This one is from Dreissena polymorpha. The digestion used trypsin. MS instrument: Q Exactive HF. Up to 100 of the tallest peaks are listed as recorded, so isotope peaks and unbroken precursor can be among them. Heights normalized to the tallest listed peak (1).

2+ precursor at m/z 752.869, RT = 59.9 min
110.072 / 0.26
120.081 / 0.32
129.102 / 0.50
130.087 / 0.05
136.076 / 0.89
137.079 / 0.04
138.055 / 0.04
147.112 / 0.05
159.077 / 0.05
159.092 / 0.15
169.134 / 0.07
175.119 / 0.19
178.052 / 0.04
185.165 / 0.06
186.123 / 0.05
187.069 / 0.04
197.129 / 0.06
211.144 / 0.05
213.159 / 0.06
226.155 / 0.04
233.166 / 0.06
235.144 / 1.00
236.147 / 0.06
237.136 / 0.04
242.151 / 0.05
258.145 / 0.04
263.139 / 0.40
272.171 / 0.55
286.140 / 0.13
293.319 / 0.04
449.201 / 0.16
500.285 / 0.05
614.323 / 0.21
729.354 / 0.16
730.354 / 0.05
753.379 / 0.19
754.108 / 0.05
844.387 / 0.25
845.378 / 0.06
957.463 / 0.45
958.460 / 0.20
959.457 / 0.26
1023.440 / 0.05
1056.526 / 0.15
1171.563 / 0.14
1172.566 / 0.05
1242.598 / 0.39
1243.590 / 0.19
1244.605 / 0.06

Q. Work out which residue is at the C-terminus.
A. Arginine, i.e. R.

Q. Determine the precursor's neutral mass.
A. The neutral mass is 1503.723 Da, from (m/z − 1.00728) × 2.

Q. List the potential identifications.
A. YVADVLDDNVEPR, probability 0.99

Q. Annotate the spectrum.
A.
- 136.076: imm Y
- 137.079: imm Y iso1
- 159.077: int. AD-CO
- 175.119: y1
- 185.165: int. VL-CO
- 187.069: int. AD
- 213.159: int. VL
- 235.144: a2
- 236.147: a2 iso1
- 263.139: b2
- 272.171: y2
- 286.140: int. VAD
- 449.201: b4
- 500.285: y4
- 614.323: y5
- 729.354: y6
- 730.354: y6 iso1
- 844.387: y7
- 957.463: y8
- 958.460: y8 iso1
- 1056.526: y9
- 1171.563: y10
- 1172.566: y10 iso1
- 1242.598: y11

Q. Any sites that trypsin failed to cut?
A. Zero.